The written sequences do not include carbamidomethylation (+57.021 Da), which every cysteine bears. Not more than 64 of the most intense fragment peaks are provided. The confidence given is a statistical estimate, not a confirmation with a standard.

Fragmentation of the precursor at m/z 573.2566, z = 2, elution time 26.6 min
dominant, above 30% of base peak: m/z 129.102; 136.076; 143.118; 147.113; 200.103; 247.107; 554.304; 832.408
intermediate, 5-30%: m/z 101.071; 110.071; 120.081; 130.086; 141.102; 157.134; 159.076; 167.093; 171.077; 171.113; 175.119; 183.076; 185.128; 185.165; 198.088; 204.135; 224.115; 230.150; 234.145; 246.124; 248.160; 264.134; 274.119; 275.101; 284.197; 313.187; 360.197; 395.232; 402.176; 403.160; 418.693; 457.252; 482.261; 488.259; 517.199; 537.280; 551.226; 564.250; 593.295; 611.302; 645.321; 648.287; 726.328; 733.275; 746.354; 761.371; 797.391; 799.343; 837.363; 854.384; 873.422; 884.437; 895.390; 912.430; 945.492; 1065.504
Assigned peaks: [(101.071, "a1"), (120.081, "imm F"), (129.102, "y1-H2O"), (130.086, "y1-NH3"), (136.076, "imm Y"), (147.113, "y1"), (230.150, "y2-H2O"), (248.160, "y2"), (264.134, "a2"), (274.119, "b2-H2O"), (275.101, "b2-NH3"), (395.232, "y3"), (402.176, "b3-H2O"), (403.160, "b3-NH3"), (418.693, "y7-H2O^2"), (482.261, "y4"), (517.199, "b4-H2O"), (564.250, "precursor-H2O^2"), (593.295, "y5-H2O"), (611.302, "y5"), (726.328, "y6"), (733.275, "b6-H2O"), (837.363, "y7-NH3"), (854.384, "y7")]
Suggested sequence: QYQDESFTK
Confidence in the match: almost certain
Close rivals: none
Chemical formula: C50H72N12O19
Theoretical neutral mass: 1144.5037 Da
Error: -4.4 ppm
Share of listed intensity explained: 37%
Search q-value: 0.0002
Protein match: Coagulation factor V (F5, F7DZ01)
Protein positions: 398-406
Taxon: Equus caballus
Precursor neutral mass: 1144.499 Da

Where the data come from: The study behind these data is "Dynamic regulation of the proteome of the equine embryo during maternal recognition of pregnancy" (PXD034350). Organism of origin: Equus caballus. Experimental condition: material: embryo (conceptus). The protease here was trypsin. Instrument and fragmentation method: Q Exactive HF, HCD.